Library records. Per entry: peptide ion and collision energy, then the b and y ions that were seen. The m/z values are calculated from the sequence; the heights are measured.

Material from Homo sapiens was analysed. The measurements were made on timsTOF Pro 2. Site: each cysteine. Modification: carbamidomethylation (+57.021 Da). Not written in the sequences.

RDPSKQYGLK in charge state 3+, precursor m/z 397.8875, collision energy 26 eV
• 260.197 → 579 = y2,
• 272.135 → 999 = b2,
• 317.218 → 134 = y3,
• 369.188 → 286 = b3,
• 456.220 → 333 = b4,
• 460.764 → 280 = y8^2,
• 480.282 → 549 = y4,
• 518.277 → 129 = y9^2,
• 584.315 → 280 = b5,
• 608.340 → 134 = y5,
• 736.435 → 310 = y6,
• 823.467 → 58 = y7,
• 932.458 → 158 = b8

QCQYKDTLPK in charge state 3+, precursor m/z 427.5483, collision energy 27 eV
• 244.166 → 458 = y2,
• 289.096 → 389 = b2,
• 357.250 → 583 = y3,
• 417.155 → 291 = b3,
• 458.297 → 305 = y4,
• 573.324 → 999 = y5,
• 580.218 → 319 = b4,
• 701.419 → 569 = y6

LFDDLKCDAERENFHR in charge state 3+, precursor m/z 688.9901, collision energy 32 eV
• 529.760 → 542 = y8^2,
• 573.289 → 617 = y4,
• 587.273 → 358 = y9^2,
• 667.289 → 679 = y10^2,
• 702.332 → 567 = y5,
• 731.336 → 592 = y11^2,
• 787.878 → 641 = y12^2,
• 845.392 → 123 = y13^2,
• 902.905 → 999 = y14^2,
• 945.926 → 950 = b15^2,
• 976.439 → 654 = y15^2,
• 1058.513 → 728 = y8

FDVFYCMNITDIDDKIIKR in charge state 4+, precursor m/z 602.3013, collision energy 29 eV
• 509.239 → 451 = b4,
• 529.382 → 210 = y4,
• 558.325 → 741 = y9^2,
• 608.848 → 516 = y10^2,
• 657.477 → 177 = y5,
• 665.390 → 435 = y11^2,
• 672.303 → 161 = b5,
• 722.412 → 161 = y12^2,
• 772.504 → 354 = y6,
• 832.333 → 403 = b6,
• 1077.417 → 210 = b8,
• 1115.642 → 999 = y9,
• 1216.690 → 210 = y10

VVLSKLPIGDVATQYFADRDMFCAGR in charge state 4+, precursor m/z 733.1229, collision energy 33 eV
• 454.302 → 222 = b9^2,
• 463.208 → 412 = y4,
• 506.726 → 468 = y8^2,
• 511.816 → 349 = b10^2,
• 527.355 → 389 = b5,
• 561.350 → 190 = b11^2,
• 599.758 → 262 = y10^2,
• 610.277 → 349 = y5,
• 640.439 → 214 = b6,
• 647.392 → 420 = b13^2,
• 673.292 → 523 = y11^2,
• 711.422 → 325 = b14^2,
• 741.317 → 87 = y6,
• 754.824 → 341 = y12^2,
• 818.853 → 460 = y13^2,
• 850.576 → 436 = b8,
• 869.377 → 182 = y14^2,
• 904.896 → 951 = y15^2,
• 954.430 → 103 = y16^2,
• 1022.624 → 198 = b10,
• 1040.454 → 214 = y18^2,
• 1096.996 → 420 = y19^2,
• 1145.523 → 999 = y20^2,
• 1202.065 → 182 = y21^2

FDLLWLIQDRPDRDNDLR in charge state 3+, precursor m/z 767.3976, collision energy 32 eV
• 288.203 → 121 = y2,
• 376.187 → 622 = b3,
• 394.704 → 415 = y6^2,
• 489.271 → 246 = b4,
• 517.273 → 121 = y4,
• 578.794 → 135 = y9^2,
• 675.350 → 193 = b5,
• 756.879 → 420 = y12^2,
• 813.421 → 111 = y13^2,
• 892.460 → 280 = b14^2,
• 1006.995 → 999 = b16^2,
• 1144.604 → 169 = b9,
• 1300.705 → 130 = b10

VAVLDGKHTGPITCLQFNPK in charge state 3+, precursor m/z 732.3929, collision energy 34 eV
• 505.277 → 616 = y4,
• 594.840 → 500 = b12^2,
• 609.321 → 999 = y10^2,
• 906.450 → 833 = y7,
• 906.957 → 166 = y16^2,
• 921.515 → 250 = b9,
• 963.499 → 166 = y17^2,
• 978.537 → 350 = b10,
• 1007.498 → 400 = y8,
• 1188.674 → 932 = b12

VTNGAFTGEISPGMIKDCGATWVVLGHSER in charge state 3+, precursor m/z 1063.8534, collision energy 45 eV
• 443.225 → 418 = b5,
• 585.274 → 275 = y5,
• 1100.536 → 999 = y20^2,
• 1250.110 → 112 = y23^2,
• 1300.633 → 510 = y24^2

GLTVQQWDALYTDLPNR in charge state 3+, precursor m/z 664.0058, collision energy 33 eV
• 272.160 → 690 = b3,
• 371.229 → 309 = b4,
• 386.215 → 666 = y3,
• 499.287 → 345 = b5,
• 499.299 → 999 = y4,
• 614.326 → 333 = y5,
• 715.373 → 511 = y6,
• 878.437 → 547 = y7,
• 1062.558 → 654 = y9,
• 1112.573 → 119 = b10,
• 1275.637 → 428 = b11

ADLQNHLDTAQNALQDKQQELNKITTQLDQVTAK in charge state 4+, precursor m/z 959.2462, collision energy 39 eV
• 540.259 → 126 = b10^2,
• 546.325 → 683 = y5,
• 661.310 → 619 = b12^2,
• 679.316 → 999 = b6,
• 938.961 → 645 = b17^2,
• 1104.589 → 443 = y10,
• 1131.541 → 721 = b20^2,
• 1188.083 → 417 = b21^2,
• 1217.674 → 303 = y11,
• 1221.664 → 303 = y21^2

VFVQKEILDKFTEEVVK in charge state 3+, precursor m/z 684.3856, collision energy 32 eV
• 246.181 → 188 = y2,
• 346.213 → 80 = b3,
• 474.271 → 376 = b4,
• 490.277 → 304 = y8^2,
• 603.335 → 485 = y5,
• 660.874 → 999 = y11^2,
• 674.387 → 72 = b11^2,
• 704.383 → 166 = y6,
• 725.395 → 413 = y12^2,
• 731.409 → 203 = b6,
• 789.432 → 217 = b13^2,
• 789.443 → 333 = y13^2,
• 844.493 → 72 = b7,
• 851.451 → 246 = y7,
• 853.472 → 159 = y14^2,
• 853.954 → 246 = b14^2,
• 903.006 → 174 = y15^2,
• 903.488 → 615 = b15^2,
• 953.022 → 232 = b16^2,
• 957.577 → 80 = b8,
• 976.541 → 188 = y16^2,
• 979.546 → 666 = y8,
• 1072.604 → 152 = b9,
• 1094.573 → 195 = y9,
• 1207.657 → 224 = y10

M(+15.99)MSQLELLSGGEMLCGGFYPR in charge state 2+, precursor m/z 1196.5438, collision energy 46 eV
• 272.172 → 677 = y2,
• 435.235 → 372 = y3,
• 494.174 → 372 = b4,
• 607.258 → 813 = b5,
• 736.300 → 474 = b6,
• 849.384 → 660 = b7,
• 856.377 → 711 = y7,
• 969.461 → 457 = y8,
• 1100.502 → 999 = y9,
• 1343.587 → 372 = y12,
• 1430.619 → 440 = y13,
• 1536.711 → 559 = b14,
• 1543.703 → 728 = y14,
• 1656.787 → 423 = y15,
• 1696.741 → 356 = b15